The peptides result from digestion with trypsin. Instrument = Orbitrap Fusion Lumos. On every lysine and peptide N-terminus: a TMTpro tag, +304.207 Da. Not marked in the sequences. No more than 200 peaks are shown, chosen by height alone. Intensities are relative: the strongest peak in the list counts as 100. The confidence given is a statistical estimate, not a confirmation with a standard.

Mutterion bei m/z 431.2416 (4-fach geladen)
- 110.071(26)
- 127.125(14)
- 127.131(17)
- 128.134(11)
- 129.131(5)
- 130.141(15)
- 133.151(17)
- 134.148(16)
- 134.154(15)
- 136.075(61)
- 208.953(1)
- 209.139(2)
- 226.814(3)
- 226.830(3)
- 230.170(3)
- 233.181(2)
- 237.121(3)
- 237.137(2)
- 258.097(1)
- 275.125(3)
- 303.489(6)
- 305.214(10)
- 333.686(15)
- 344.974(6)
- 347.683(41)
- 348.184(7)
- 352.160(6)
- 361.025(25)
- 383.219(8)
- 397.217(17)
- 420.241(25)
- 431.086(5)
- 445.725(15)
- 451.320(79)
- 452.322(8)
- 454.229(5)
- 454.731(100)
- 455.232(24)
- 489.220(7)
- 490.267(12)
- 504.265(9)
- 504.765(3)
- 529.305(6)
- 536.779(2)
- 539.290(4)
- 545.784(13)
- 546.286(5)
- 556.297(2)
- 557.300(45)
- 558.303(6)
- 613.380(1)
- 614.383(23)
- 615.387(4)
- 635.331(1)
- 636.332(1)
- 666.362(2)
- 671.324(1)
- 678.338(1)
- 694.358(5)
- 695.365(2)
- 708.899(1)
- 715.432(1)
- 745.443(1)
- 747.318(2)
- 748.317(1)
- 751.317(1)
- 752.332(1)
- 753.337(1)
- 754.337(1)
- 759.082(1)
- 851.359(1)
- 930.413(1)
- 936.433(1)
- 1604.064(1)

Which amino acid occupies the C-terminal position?
The residue is lysine (K).

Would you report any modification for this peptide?
No reportable modification.

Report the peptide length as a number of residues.
Residues: 9.

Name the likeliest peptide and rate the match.
DHHVDVTYK
Confidence: firm

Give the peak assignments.
immonium H at 110.071, reporter ion at 127.125, reporter ion at 127.131, reporter ion at 128.134, reporter ion at 129.131, reporter ion at 130.141, reporter ion at 133.151, reporter ion at 134.148, reporter ion at 134.154, immonium Y at 136.075, int(HV-28) at 209.139, int(HV) at 237.137, int(HH) at 275.125, b5^3+ at 303.489, whole tag at 305.214, b3^2+ at 347.683, b3^2+ M+1 at 348.184, int(HVD) at 352.160, b4^2+ at 397.217, b1 at 420.241, b5-18^2+ at 445.725, y1 at 451.320, y1 M+1 at 452.322, b5^2+ at 454.731, b5^2+ M+1 at 455.232, int(HHVD) at 489.220, b6^2+ at 504.265, b6^2+ M+1 at 504.765, a2 at 529.305, b2-18 at 539.290, b7-18^2+ at 545.784, b7-18^2+ M+1 at 546.286, b2 at 557.300, b2 M+1 at 558.303, y2 at 614.383, y2 M+1 at 615.387, a3 at 666.362, b3 at 694.358, b3 M+1 at 695.365, y3 at 715.432

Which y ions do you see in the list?
y1, y2 and y3.

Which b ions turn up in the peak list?
b1, b2, b3, b4, b5 and b6.